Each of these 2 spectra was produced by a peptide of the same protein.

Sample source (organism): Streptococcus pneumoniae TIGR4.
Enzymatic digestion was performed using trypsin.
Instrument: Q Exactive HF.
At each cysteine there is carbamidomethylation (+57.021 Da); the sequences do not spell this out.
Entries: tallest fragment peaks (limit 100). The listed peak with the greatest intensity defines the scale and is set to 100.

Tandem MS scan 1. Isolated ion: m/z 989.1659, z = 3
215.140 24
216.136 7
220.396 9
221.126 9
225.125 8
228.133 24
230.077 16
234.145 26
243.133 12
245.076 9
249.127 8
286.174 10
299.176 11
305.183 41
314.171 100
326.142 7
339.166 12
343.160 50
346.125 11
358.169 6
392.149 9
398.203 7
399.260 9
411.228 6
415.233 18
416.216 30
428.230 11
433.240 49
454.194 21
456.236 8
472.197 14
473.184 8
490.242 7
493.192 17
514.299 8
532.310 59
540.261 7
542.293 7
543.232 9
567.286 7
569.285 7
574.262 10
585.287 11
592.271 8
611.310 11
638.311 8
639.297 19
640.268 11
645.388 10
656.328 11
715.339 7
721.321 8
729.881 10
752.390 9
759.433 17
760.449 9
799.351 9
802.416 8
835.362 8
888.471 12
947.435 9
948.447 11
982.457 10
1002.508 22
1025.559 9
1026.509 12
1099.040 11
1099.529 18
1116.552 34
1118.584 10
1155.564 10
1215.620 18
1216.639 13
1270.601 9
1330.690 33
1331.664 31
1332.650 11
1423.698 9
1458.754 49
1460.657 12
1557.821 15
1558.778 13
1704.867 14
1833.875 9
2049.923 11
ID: LAELNDLFTDEFVKDVNNENIVQASK
Chance of being right: 0.99
Alternative assignments: none
Peak identities: 215.140 internal EL-CO; 216.136 y2-H2O; 225.125 internal EL-H2O; 228.133 internal LN; 230.077 internal ND; 234.145 y2; 243.133 internal EL; 245.076 internal DE; 286.174 a3; 305.183 y3; 314.171 b3; 343.160 internal LND; 346.125 internal TDE; 415.233 y4-H2O; 416.216 y4-NH3; 433.240 y4; 493.192 internal FTDE; 514.299 y5-H2O; 532.310 y5; 638.311 b6-H2O; 639.297 b6-NH3; 645.388 y6; 656.328 b6; 729.881 y13 2+; 752.390 b7-NH3; 759.433 y7; 888.471 y8; 1002.508 y9; 1099.040 y19 2+; 1099.529 y10-NH3; 1116.552 y10; 1155.564 y20 2+; 1215.620 y11; 1458.754 y13; 1557.821 y14; 1704.867 y15

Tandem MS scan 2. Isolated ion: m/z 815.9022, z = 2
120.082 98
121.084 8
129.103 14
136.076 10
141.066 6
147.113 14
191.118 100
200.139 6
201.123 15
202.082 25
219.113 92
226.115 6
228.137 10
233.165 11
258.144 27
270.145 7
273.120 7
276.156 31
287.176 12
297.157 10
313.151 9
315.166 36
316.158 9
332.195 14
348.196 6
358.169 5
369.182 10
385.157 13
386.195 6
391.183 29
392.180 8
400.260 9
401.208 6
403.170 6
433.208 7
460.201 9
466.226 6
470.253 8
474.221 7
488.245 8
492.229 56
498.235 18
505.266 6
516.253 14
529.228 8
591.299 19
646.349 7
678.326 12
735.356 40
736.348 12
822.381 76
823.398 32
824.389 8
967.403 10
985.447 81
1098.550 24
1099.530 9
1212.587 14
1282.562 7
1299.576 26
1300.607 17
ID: AFISNLYSGSVTDEK
Chance of being right: 0.99
Alternative assignments: none
Peak identities: 120.082 F immonium; 121.084 F immonium M+1; 129.103 y1-H2O; 136.076 Y immonium; 147.113 y1; 191.118 a2; 201.123 internal IS; 202.082 internal SN; 219.113 b2; 258.144 y2-H2O; 276.156 y2; 297.157 internal ISN-H2O; 315.166 internal ISN; 332.195 b3; 391.183 y3; 474.221 y4-H2O; 492.229 y4; 516.253 b5-NH3; 591.299 y5; 646.349 b6; 678.326 y6; 735.356 y7; 822.381 y8; 985.447 y9; 1098.550 y10; 1212.587 y11; 1282.562 y12-NH3

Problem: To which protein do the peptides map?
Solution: Sugar ABC transporter, sugar-binding protein (SP_1683, A0A0H2URD1).

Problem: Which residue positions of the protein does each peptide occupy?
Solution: LAELNDLFTDEFVKDVNNENIVQASK (123-148), AFISNLYSGSVTDEK (220-234).

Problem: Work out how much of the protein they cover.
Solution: 41 out of 442 residues (9%).